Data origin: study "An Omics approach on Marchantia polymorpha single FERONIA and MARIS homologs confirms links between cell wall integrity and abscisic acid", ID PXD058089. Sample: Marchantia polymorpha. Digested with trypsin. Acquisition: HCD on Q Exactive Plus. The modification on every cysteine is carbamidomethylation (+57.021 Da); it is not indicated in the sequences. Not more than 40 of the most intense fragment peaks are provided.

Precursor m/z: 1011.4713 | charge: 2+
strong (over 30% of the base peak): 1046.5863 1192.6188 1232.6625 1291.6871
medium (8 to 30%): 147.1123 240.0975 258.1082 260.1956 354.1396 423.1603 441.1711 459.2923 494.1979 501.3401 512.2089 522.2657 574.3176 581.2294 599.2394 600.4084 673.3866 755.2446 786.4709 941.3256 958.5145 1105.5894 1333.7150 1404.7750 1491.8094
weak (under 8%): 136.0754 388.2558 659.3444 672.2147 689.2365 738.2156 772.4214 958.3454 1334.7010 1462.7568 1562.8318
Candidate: TDDNNETWPYLVDALQK (confidence 90%)
Modified residues: none
Molecular formula: C89H132N22O32
Precursor mass error: -4.8 ppm
Backbone bonds with an ion: 10 of 16
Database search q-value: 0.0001
Order taken from the database: T1-N5, P9-Y10, L15-Q16
Peak identities: 136.0754 -> imm. Y, 147.1123 -> y1, 388.2558 -> y3, 459.2923 -> y4, 574.3176 -> y5, 672.2147 -> b6-NH3, 673.3866 -> y6, 689.2365 -> b6, 786.4709 -> y7, 958.3454 -> b8-H2O, 1046.5863 -> y9, 1232.6625 -> y10, 1333.7150 -> y11, 1462.7568 -> y12
Looks chimeric with: EQNSASIVSFGDGEVGAILK (2+), giving 258.1082 -> b2, 260.1956 -> y2, 501.3401 -> y5, 600.4084 -> y6, 958.5145 -> y10, 1105.5894 -> y11, 1192.6188 -> y12, 1291.6871 -> y13, 1404.7750 -> y14, 1491.8094 -> y15, 1562.8318 -> y16